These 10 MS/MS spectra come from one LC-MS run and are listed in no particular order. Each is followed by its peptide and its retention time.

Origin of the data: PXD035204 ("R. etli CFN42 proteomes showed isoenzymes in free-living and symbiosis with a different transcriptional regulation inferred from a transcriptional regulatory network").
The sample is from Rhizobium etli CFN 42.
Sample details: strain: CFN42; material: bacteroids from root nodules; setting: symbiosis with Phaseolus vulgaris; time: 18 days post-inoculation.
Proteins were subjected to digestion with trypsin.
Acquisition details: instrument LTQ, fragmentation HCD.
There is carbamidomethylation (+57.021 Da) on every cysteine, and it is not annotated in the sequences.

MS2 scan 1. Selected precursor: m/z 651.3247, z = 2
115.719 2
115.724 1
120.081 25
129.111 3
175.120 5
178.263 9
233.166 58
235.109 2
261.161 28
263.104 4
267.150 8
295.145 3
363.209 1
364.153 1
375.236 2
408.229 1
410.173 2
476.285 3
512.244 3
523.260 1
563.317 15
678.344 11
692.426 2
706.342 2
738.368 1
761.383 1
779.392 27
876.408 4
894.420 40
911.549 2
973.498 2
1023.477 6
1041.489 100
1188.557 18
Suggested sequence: IFFDTDSTSIR, probability 0.99
Peak annotations:
115.719 2 ?
115.724 1 ?
120.081 25 F immonium
129.111 3 ?
175.120 5 y1
178.263 9 ?
233.166 58 a2
235.109 2 FD-28 internal
261.161 28 b2
263.104 4 FD internal
267.150 8 FF-28 internal
295.145 3 FF internal
363.209 1 ?
364.153 1 FDT internal
375.236 2 y3
408.229 1 b3
410.173 2 FFD internal
476.285 3 y4
512.244 3 y9-18^2
523.260 1 b4
563.317 15 y5
678.344 11 y6
692.426 2 ?
706.342 2 ?
738.368 1 ?
761.383 1 y7-18
779.392 27 y7
876.408 4 y8-18
894.420 40 y8
911.549 2 ?
973.498 2 ?
1023.477 6 y9-18
1041.489 100 y9
1188.557 18 y10
tR = 120.8 min

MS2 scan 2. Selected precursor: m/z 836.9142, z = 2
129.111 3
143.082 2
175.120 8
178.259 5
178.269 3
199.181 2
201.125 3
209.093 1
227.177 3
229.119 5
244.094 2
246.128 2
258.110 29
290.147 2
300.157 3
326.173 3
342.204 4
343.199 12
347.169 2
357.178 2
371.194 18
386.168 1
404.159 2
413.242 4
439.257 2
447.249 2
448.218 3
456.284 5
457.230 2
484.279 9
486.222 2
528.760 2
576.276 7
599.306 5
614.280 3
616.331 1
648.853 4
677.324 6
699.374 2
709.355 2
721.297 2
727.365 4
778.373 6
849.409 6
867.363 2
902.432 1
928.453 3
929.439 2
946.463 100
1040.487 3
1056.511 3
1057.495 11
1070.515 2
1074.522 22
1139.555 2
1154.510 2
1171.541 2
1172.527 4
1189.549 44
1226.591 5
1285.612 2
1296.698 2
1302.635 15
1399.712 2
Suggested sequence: AADLLDQPATTGATGDR, probability 0.99
Peak annotations:
129.111 3 ?
143.082 2 b2
175.120 8 y1
178.259 5 ?
178.269 3 ?
199.181 2 LL-28 internal
201.125 3 DL-28 internal
209.093 1 ?
227.177 3 LL internal
229.119 5 DL internal
244.094 2 DQ internal
246.128 2 ?
258.110 29 b3
290.147 2 y2
300.157 3 ADL internal
326.173 3 ?
342.204 4 DLL internal
343.199 12 a4
347.169 2 y3
357.178 2 LDQ internal
371.194 18 b4
386.168 1 ?
404.159 2 ?
413.242 4 ADLL internal
439.257 2 ?
447.249 2 ?
448.218 3 y4
456.284 5 a5
457.230 2 DLLD internal
484.279 9 b5
486.222 2 ?
528.760 2 y11-18^2
576.276 7 y6
599.306 5 b6
614.280 3 ?
616.331 1 ?
648.853 4 ?
677.324 6 y7
699.374 2 a7
709.355 2 b7-18
721.297 2 ?
727.365 4 b7
778.373 6 y8
849.409 6 y9
867.363 2 ?
902.432 1 ?
928.453 3 y10-18
929.439 2 y10-17
946.463 100 y10
1040.487 3 ?
1056.511 3 y11-18
1057.495 11 y11-17
1070.515 2 ?
1074.522 22 y11
1139.555 2 ?
1154.510 2 ?
1171.541 2 y12-18
1172.527 4 y12-17
1189.549 44 y12
1226.591 5 ?
1285.612 2 y13-17
1296.698 2 ?
1302.635 15 y13
1399.712 2 ?
tR = 84.8 min

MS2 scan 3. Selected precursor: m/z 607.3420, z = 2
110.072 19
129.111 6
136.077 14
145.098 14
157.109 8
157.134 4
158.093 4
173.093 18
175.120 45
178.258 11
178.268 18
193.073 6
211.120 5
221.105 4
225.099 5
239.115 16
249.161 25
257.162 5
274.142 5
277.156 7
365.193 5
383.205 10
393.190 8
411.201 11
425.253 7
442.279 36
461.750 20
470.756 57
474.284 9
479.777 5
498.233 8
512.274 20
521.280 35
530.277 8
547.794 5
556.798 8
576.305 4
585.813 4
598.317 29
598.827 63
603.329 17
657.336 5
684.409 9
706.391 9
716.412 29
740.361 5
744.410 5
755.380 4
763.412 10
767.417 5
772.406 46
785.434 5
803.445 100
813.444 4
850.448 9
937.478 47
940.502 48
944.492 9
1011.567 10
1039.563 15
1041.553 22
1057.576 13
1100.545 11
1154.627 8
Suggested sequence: RIMELEPAVR, probability 0.99
Peak annotations:
110.072 19 ?
129.111 6 ?
136.077 14 ?
145.098 14 ?
157.109 8 y1-18
157.134 4 ?
158.093 4 y1-17
173.093 18 ?
175.120 45 y1
178.258 11 ?
178.268 18 ?
193.073 6 ?
211.120 5 ?
221.105 4 ?
225.099 5 ?
239.115 16 ?
249.161 25 ?
257.162 5 y2-17
274.142 5 ?
277.156 7 y5-18^2
365.193 5 ?
383.205 10 ?
393.190 8 ?
411.201 11 ?
425.253 7 y4-17
442.279 36 y4
461.750 20 b8-18^2
470.756 57 b8^2
474.284 9 ?
479.777 5 ?
498.233 8 ?
512.274 20 b4-18
521.280 35 ?
530.277 8 b4
547.794 5 ?
556.798 8 ?
576.305 4 ?
585.813 4 ?
598.317 29 ?
598.827 63 precursor-17^2
603.329 17 ?
657.336 5 ?
684.409 9 y6
706.391 9 ?
716.412 29 ?
740.361 5 ?
744.410 5 a6
755.380 4 b6-17
763.412 10 ?
767.417 5 ?
772.406 46 b6
785.434 5 ?
803.445 100 ?
813.444 4 y7
850.448 9 ?
937.478 47 ?
940.502 48 b8
944.492 9 y8
1011.567 10 a9
1039.563 15 b9
1041.553 22 ?
1057.576 13 y9
1100.545 11 ?
1154.627 8 ?
Another precursor seems to contribute: TATHSIEWLR/2 at m/z 607.32, with b2 173.093, b3 274.142, b4 411.201, y3 474.284, b5 498.233, y4 603.329, y5 716.412, b7 740.361, y6 803.445, y8 1041.553
tR = 72.2 min

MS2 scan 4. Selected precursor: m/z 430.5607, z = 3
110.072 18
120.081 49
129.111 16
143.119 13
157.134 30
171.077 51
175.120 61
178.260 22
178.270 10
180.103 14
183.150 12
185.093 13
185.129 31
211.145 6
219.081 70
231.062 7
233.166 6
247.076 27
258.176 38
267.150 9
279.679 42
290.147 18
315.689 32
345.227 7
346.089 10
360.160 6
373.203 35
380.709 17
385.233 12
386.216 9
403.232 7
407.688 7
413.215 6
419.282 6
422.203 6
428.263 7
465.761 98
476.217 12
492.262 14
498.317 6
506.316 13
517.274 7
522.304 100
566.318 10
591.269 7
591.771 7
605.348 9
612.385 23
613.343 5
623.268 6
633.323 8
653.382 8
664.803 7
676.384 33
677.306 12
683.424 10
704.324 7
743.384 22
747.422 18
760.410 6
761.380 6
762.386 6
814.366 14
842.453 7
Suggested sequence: DMLAVSDNLRR, probability 0.99
Peak annotations:
110.072 18 ?
120.081 49 ?
129.111 16 ?
143.119 13 ?
157.134 30 ?
171.077 51 ?
175.120 61 y1
178.260 22 ?
178.270 10 ?
180.103 14 ?
183.150 12 ?
185.093 13 ?
185.129 31 ?
211.145 6 ?
219.081 70 a2
231.062 7 ?
233.166 6 ?
247.076 27 b2
258.176 38 ?
267.150 9 ?
279.679 42 y4^2
290.147 18 ?
315.689 32 ?
345.227 7 ?
346.089 10 ?
360.160 6 b3
373.203 35 ?
380.709 17 y6^2
385.233 12 ?
386.216 9 ?
403.232 7 ?
407.688 7 ?
413.215 6 ?
419.282 6 ?
422.203 6 ?
428.263 7 ?
465.761 98 y8^2
476.217 12 ?
492.262 14 ?
498.317 6 ?
506.316 13 ?
517.274 7 ?
522.304 100 y9^2
566.318 10 ?
591.269 7 ?
591.771 7 ?
605.348 9 ?
612.385 23 ?
613.343 5 ?
623.268 6 ?
633.323 8 ?
653.382 8 ?
664.803 7 ?
676.384 33 ?
677.306 12 ?
683.424 10 ?
704.324 7 ?
743.384 22 y6-17
747.422 18 ?
760.410 6 y6
761.380 6 ?
762.386 6 ?
814.366 14 ?
842.453 7 y7-17
tR = 84.8 min

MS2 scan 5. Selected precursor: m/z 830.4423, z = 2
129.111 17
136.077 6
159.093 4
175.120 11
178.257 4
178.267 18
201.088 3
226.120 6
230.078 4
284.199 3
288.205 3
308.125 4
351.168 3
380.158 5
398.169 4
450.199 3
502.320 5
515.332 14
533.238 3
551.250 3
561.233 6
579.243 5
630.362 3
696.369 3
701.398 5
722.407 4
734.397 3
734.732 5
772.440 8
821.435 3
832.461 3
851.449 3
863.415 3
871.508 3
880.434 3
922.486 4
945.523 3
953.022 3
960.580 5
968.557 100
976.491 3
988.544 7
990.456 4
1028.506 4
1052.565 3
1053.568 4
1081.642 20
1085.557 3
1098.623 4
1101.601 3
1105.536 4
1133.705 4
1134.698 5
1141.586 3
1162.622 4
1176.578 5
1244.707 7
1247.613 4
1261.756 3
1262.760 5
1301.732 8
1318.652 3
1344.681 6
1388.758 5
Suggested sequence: EAASGYLPVAADGAVLR, probability 0.99
Peak annotations:
129.111 17 ?
136.077 6 Y immonium
159.093 4 ?
175.120 11 y1
178.257 4 ?
178.267 18 ?
201.088 3 b2
226.120 6 ?
230.078 4 ?
284.199 3 AVL internal
288.205 3 y2
308.125 4 SGY internal
351.168 3 ?
380.158 5 ?
398.169 4 b5-18
450.199 3 ?
502.320 5 ?
515.332 14 y5
533.238 3 ?
551.250 3 a6
561.233 6 b6-18
579.243 5 b6
630.362 3 y6
696.369 3 ?
701.398 5 y7
722.407 4 ?
734.397 3 ?
734.732 5 ?
772.440 8 y8
821.435 3 precursor-18^2
832.461 3 ?
851.449 3 ?
863.415 3 ?
871.508 3 y9
880.434 3 ?
922.486 4 ?
945.523 3 ?
953.022 3 ?
960.580 5 ?
968.557 100 y10
976.491 3 ?
988.544 7 ?
990.456 4 ?
1028.506 4 ?
1052.565 3 ?
1053.568 4 ?
1081.642 20 y11
1085.557 3 ?
1098.623 4 ?
1101.601 3 ?
1105.536 4 ?
1133.705 4 ?
1134.698 5 ?
1141.586 3 ?
1162.622 4 ?
1176.578 5 ?
1244.707 7 y12
1247.613 4 ?
1261.756 3 ?
1262.760 5 ?
1301.732 8 y13
1318.652 3 ?
1344.681 6 ?
1388.758 5 y14
tR = 131.8 min

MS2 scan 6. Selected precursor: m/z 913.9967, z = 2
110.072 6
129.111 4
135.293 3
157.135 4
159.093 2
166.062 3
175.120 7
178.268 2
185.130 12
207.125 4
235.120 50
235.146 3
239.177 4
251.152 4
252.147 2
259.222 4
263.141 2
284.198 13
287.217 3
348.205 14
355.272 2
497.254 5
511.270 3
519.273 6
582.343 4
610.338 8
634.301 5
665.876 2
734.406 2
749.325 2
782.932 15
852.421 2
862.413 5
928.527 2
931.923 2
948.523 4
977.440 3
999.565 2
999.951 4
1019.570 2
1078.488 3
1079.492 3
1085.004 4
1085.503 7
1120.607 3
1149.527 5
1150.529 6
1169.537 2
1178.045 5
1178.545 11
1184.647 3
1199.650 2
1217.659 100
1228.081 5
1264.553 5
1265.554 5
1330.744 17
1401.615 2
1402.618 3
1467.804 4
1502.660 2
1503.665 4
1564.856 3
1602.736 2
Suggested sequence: YVPHLPTAGEIVLFDR, probability 0.99
Peak annotations:
110.072 6 H immonium
129.111 4 ?
135.293 3 ?
157.135 4 ?
159.093 2 ?
166.062 3 ?
175.120 7 y1
178.268 2 ?
185.130 12 ?
207.125 4 PH-28 internal
235.120 50 PH internal
235.146 3 a2
239.177 4 ?
251.152 4 HL internal
252.147 2 ?
259.222 4 ?
263.141 2 b2
284.198 13 ?
287.217 3 ?
348.205 14 PHL internal
355.272 2 ?
497.254 5 b4
511.270 3 ?
519.273 6 ?
582.343 4 a5
610.338 8 b5
634.301 5 ?
665.876 2 y12^2
734.406 2 y13^2
749.325 2 ?
782.932 15 y14^2
852.421 2 ?
862.413 5 ?
928.527 2 ?
931.923 2 ?
948.523 4 y8
977.440 3 ?
999.565 2 ?
999.951 4 ?
1019.570 2 ?
1078.488 3 ?
1079.492 3 ?
1085.004 4 ?
1085.503 7 ?
1120.607 3 y10
1149.527 5 ?
1150.529 6 ?
1169.537 2 ?
1178.045 5 ?
1178.545 11 ?
1184.647 3 ?
1199.650 2 y11-18
1217.659 100 y11
1228.081 5 ?
1264.553 5 ?
1265.554 5 ?
1330.744 17 y12
1401.615 2 ?
1402.618 3 ?
1467.804 4 y13
1502.660 2 ?
1503.665 4 ?
1564.856 3 y14
1602.736 2 ?
Another precursor seems to contribute: LAVVWGLHCVVTHDATDLDDMVNR/3 at m/z 912.78, with b2 185.130, b3 284.198, y4 519.273, y5 634.301, y6 749.325, y7 862.413, y8 977.440, y9 1078.488, y10 1149.527, y11 1264.553, y12 1401.615, y13 1502.660
tR = 150.4 min

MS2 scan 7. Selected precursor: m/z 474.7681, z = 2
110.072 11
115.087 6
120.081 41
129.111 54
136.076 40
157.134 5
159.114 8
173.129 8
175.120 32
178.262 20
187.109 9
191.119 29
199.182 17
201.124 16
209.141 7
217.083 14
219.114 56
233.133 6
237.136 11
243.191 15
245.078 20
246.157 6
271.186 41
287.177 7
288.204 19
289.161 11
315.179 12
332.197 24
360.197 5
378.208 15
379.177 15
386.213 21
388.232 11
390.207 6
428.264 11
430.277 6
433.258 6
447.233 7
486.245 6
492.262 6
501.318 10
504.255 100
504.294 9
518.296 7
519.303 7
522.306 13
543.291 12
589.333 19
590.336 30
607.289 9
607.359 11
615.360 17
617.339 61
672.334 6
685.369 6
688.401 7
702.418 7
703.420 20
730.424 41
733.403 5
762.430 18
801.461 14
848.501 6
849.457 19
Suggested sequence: FALIGTGNR, probability 0.99
Peak annotations:
110.072 11 ?
115.087 6 ?
120.081 41 F immonium
129.111 54 ?
136.076 40 ?
157.134 5 ?
159.114 8 ?
173.129 8 ?
175.120 32 y1
178.262 20 ?
187.109 9 ?
191.119 29 a2
199.182 17 ?
201.124 16 ?
209.141 7 ?
217.083 14 ?
219.114 56 b2
233.133 6 ?
237.136 11 ?
243.191 15 ?
245.078 20 ?
246.157 6 ?
271.186 41 ?
287.177 7 ?
288.204 19 ?
289.161 11 y2
315.179 12 ?
332.197 24 b3
360.197 5 ?
378.208 15 ?
379.177 15 ?
386.213 21 ?
388.232 11 ?
390.207 6 ?
428.264 11 ?
430.277 6 ?
433.258 6 ?
447.233 7 y4
486.245 6 y5-18
492.262 6 ?
501.318 10 ?
504.255 100 y5
504.294 9 ?
518.296 7 ?
519.303 7 ?
522.306 13 ?
543.291 12 ?
589.333 19 ?
590.336 30 ?
607.289 9 ?
607.359 11 ?
615.360 17 ?
617.339 61 y6
672.334 6 ?
685.369 6 ?
688.401 7 ?
702.418 7 ?
703.420 20 ?
730.424 41 y7
733.403 5 ?
762.430 18 ?
801.461 14 y8
848.501 6 ?
849.457 19 ?
tR = 86.4 min

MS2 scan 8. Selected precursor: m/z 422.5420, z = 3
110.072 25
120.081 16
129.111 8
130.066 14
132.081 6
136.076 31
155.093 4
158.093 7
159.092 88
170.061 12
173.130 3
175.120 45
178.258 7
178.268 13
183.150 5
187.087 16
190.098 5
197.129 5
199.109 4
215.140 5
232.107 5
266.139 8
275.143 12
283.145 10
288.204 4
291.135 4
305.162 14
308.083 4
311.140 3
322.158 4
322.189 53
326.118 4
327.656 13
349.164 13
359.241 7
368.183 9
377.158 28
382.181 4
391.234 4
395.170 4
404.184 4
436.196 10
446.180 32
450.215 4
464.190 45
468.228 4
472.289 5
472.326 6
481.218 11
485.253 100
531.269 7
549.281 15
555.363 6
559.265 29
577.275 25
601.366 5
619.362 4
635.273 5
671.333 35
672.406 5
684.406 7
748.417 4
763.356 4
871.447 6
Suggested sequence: EGAHSIWYFR, probability 0.99
Peak annotations:
110.072 25 H immonium
120.081 16 F immonium
129.111 8 ?
130.066 14 ?
132.081 6 ?
136.076 31 Y immonium
155.093 4 ?
158.093 7 y1-17
159.092 88 W immonium
170.061 12 ?
173.130 3 ?
175.120 45 y1
178.258 7 ?
178.268 13 ?
183.150 5 ?
187.087 16 ?
190.098 5 ?
197.129 5 ?
199.109 4 ?
215.140 5 ?
232.107 5 ?
266.139 8 ?
275.143 12 ?
283.145 10 YF-28 internal
288.204 4 ?
291.135 4 ?
305.162 14 y2-17
308.083 4 ?
311.140 3 YF internal
322.158 4 ?
322.189 53 y2
326.118 4 ?
327.656 13 y4-17^2
349.164 13 ?
359.241 7 ?
368.183 9 ?
377.158 28 b4-18
382.181 4 b7-18^2
391.234 4 ?
395.170 4 b4
404.184 4 ?
436.196 10 ?
446.180 32 ?
450.215 4 ?
464.190 45 b5-18
468.228 4 y3-17
472.289 5 ?
472.326 6 ?
481.218 11 ?
485.253 100 y3
531.269 7 y8-18^2
549.281 15 ?
555.363 6 ?
559.265 29 ?
577.275 25 b6-18
601.366 5 ?
619.362 4 ?
635.273 5 ?
671.333 35 y4
672.406 5 ?
684.406 7 ?
748.417 4 ?
763.356 4 b7-18
871.447 6 y6
tR = 95.5 min

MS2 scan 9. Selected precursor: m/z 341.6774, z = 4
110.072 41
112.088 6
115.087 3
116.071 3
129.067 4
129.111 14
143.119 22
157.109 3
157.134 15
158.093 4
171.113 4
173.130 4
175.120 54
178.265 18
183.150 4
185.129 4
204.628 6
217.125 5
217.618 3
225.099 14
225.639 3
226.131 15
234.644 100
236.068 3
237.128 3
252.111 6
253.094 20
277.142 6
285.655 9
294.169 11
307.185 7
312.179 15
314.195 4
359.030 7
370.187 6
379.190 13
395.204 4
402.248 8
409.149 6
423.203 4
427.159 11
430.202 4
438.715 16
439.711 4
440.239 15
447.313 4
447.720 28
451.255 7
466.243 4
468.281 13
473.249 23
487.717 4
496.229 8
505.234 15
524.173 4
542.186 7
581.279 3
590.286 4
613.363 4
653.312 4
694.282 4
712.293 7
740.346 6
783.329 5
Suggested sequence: LAGLDHSSDHRR, probability 0.99
Peak annotations:
110.072 41 H immonium
112.088 6 R-17 immonium
115.087 3 ?
116.071 3 ?
129.067 4 AG internal
129.111 14 ?
143.119 22 GL-28 internal
157.109 3 y1-18
157.134 15 a2
158.093 4 y1-17
171.113 4 GL internal
173.130 4 ?
175.120 54 y1
178.265 18 ?
183.150 4 ?
185.129 4 b2
204.628 6 ?
217.125 5 ?
217.618 3 ?
225.099 14 HS internal
225.639 3 ?
226.131 15 y3-17^2
234.644 100 y3^2
236.068 3 ?
237.128 3 ?
252.111 6 ?
253.094 20 DH internal
277.142 6 ?
285.655 9 ?
294.169 11 HR internal
307.185 7 ?
312.179 15 ?
314.195 4 y2-17
359.030 7 ?
370.187 6 y6-18^2
379.190 13 y6^2
395.204 4 ?
402.248 8 ?
409.149 6 ?
423.203 4 GLDH internal
427.159 11 DHSS internal
430.202 4 ?
438.715 16 y7-18^2
439.711 4 b9-18^2
440.239 15 ?
447.313 4 ?
447.720 28 y7^2
451.255 7 y3-17
466.243 4 ?
468.281 13 y3
473.249 23 ?
487.717 4 ?
496.229 8 y8-18^2
505.234 15 y8^2
524.173 4 ?
542.186 7 ?
581.279 3 y10-18^2
590.286 4 y10^2
613.363 4 ?
653.312 4 y5-17
694.282 4 ?
712.293 7 ?
740.346 6 y6-17
783.329 5 ?
tR = 28.1 min

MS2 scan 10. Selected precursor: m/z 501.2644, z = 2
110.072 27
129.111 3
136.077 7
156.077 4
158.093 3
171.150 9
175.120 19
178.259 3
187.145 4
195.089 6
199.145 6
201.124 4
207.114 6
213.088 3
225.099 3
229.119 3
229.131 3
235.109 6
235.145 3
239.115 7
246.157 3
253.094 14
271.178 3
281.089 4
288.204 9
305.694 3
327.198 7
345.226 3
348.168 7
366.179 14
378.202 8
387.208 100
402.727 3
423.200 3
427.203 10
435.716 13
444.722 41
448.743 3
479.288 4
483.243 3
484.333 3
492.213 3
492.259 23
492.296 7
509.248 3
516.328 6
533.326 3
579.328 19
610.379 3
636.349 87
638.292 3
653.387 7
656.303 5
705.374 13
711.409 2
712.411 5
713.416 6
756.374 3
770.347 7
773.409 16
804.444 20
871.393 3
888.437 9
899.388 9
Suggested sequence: IDHGSFVAR, probability 0.99
Peak annotations:
110.072 27 H immonium
129.111 3 ?
136.077 7 ?
156.077 4 ?
158.093 3 y1-17
171.150 9 ?
175.120 19 y1
178.259 3 ?
187.145 4 ?
195.089 6 HG internal
199.145 6 ?
201.124 4 a2
207.114 6 SF-28 internal
213.088 3 ?
225.099 3 DH-28 internal
229.119 3 b2
229.131 3 y2-17
235.109 6 SF internal
235.145 3 ?
239.115 7 ?
246.157 3 y2
253.094 14 DH internal
271.178 3 ?
281.089 4 ?
288.204 9 ?
305.694 3 ?
327.198 7 ?
345.226 3 y3
348.168 7 b3-18
366.179 14 b3
378.202 8 y7-18^2
387.208 100 y7^2
402.727 3 ?
423.200 3 b4
427.203 10 ?
435.716 13 y8-18^2
444.722 41 y8^2
448.743 3 ?
479.288 4 ?
483.243 3 ?
484.333 3 ?
492.213 3 ?
492.259 23 precursor-18^2
492.296 7 y4
509.248 3 ?
516.328 6 ?
533.326 3 ?
579.328 19 y5
610.379 3 ?
636.349 87 y6
638.292 3 ?
653.387 7 ?
656.303 5 ?
705.374 13 ?
711.409 2 ?
712.411 5 ?
713.416 6 ?
756.374 3 b7
770.347 7 ?
773.409 16 y7
804.444 20 ?
871.393 3 ?
888.437 9 y8
899.388 9 ?
tR = 39.3 min